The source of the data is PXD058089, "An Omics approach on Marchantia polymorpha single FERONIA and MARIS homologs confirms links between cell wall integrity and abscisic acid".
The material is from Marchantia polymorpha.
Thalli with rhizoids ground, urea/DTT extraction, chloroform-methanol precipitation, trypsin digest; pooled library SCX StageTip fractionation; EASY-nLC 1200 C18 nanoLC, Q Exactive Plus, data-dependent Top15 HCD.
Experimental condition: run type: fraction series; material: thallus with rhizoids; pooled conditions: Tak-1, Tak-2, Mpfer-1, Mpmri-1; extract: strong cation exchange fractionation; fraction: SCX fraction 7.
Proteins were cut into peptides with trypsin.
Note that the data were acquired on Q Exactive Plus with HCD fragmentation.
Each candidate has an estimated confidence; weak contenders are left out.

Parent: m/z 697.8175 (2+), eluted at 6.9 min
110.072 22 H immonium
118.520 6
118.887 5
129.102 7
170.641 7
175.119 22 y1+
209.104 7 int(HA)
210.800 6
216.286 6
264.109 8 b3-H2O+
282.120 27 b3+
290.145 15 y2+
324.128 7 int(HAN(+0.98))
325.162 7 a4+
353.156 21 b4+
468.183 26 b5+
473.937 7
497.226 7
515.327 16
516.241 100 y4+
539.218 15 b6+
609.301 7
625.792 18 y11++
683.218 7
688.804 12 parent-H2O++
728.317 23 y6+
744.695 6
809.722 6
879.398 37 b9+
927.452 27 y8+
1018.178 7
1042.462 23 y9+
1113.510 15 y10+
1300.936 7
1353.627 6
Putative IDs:
#1 SGHAN(+0.98)AKPDPEDR	near certain
Molecular formula: C56H87N19O23
Theoretical neutral mass: 1393.6222 Da
Error: -1.3 ppm
Intensity explained: 79%
Bond coverage: 9 of 12
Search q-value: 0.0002
From protein: Peptidase C14 caspase domain-containing protein (AXG93_237s1000, A0A176VKF0)
Taxon: Marchantia polymorpha
Neutral mass: 1393.620 Da